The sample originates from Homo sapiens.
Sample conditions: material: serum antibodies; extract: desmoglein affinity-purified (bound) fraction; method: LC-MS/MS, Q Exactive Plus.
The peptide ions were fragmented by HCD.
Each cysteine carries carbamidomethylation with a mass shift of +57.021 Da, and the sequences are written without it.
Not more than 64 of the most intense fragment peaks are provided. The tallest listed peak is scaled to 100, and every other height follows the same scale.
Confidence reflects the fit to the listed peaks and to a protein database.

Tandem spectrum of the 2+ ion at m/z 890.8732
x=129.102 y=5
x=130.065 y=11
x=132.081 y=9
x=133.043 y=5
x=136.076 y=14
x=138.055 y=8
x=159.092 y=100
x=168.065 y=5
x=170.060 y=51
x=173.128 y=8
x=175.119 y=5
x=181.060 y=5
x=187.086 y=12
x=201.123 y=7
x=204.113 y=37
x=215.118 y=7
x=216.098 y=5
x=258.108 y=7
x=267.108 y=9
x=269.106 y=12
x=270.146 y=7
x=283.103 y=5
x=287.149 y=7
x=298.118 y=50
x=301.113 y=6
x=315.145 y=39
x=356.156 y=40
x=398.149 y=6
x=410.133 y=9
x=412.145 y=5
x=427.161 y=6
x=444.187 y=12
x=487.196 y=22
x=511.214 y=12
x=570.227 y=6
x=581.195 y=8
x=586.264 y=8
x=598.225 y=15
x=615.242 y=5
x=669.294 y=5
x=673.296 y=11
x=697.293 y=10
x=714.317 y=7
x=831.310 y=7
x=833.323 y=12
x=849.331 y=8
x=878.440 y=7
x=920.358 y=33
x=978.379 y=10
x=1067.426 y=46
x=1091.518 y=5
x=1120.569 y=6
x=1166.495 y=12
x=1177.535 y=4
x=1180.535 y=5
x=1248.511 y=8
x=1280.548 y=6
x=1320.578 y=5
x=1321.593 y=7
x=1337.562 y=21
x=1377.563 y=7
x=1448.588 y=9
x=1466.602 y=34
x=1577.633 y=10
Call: WQEGNVFSCSVMHEA - 99%
Modified residues: only the fixed ones
Chemical formula: C76H109N21O25S2
Theoretical neutral mass: 1779.7345 Da
Error: -1.5 ppm
Explained intensity: 63%
Bond coverage: 11 of 14
Species: Homo sapiens
Peak assignments:
| m/z | ion |
|---|---|
| 133.043 | immonium C(cam) |
| 159.092 | immonium W |
| 258.108 | internal-QE |
| 267.108 | internal-HE |
| 269.106 | internal-MH |
| 283.103 | internal-EGN-H2O |
| 287.149 | a2+ |
| 298.118 | b2-NH3+ |
| 301.113 | internal-EGN |
| 315.145 | b2+ |
| 356.156 | y3+ |
| 398.149 | internal-MHE |
| 427.161 | b3-NH3+ |
| 444.187 | b3+ |
| 487.196 | y4+ |
| 586.264 | y5+ |
| 598.225 | b5-NH3+ |
| 673.296 | y6+ |
| 697.293 | b6-NH3+ |
| 714.317 | b6+ |
| 833.323 | y7+ |
| 920.358 | y8+ |
| 1067.426 | y9+ |
| 1166.495 | y10+ |
| 1280.548 | y11+ |
| 1337.562 | y12+ |
| 1448.588 | y13-H2O+ |
| 1466.602 | y13+ |
| 1577.633 | y14-NH3+ |